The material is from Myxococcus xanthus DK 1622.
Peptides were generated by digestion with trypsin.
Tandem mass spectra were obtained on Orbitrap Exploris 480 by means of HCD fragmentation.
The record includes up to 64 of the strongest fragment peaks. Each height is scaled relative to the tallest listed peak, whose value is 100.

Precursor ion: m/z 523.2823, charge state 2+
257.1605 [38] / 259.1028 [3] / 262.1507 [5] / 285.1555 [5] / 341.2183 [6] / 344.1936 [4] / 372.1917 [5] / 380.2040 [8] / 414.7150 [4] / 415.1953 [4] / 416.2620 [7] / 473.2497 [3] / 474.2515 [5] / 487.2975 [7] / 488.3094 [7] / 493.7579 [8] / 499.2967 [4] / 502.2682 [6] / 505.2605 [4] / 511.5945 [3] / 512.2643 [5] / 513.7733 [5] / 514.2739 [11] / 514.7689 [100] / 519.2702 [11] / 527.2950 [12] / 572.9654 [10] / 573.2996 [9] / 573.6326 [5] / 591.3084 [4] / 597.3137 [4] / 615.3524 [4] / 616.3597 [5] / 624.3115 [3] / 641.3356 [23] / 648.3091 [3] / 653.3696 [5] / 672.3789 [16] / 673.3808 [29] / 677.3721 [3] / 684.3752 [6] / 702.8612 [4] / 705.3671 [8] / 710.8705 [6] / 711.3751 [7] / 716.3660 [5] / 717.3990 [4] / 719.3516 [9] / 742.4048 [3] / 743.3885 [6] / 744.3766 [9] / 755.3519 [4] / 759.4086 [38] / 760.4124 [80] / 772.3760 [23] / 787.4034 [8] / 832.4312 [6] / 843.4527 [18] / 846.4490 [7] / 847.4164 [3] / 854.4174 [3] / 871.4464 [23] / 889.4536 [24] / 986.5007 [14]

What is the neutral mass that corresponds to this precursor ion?
First m/z − 1.00728, then × 2: 1044.550 Da.

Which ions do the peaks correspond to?
y4+ at 519.27; y5+ +E at 648.31; y6+ +A at 719.35; y7+ +I at 832.43; y8+ +G at 889.45; b5+ at 527.30; b6+ +N at 641.34; b7+ +M at 772.38; b8+ +V at 871.45; y2-NH3+ at 257.16; b6-NH3+ at 624.31; b7-NH3+ at 755.35; b8-NH3+ at 854.42; a5+ at 499.30; a7+ at 744.38; a8+ at 843.45; parent-H2O++ at 514.27; parent-NH3++ at 514.77

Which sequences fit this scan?
RGIAENMVR
Estimated probability: 99%
Alternatives: -

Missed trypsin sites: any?
1, located after R1.

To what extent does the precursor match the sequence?
The computed m/z is 523.2822; the error is therefore +0.2 ppm.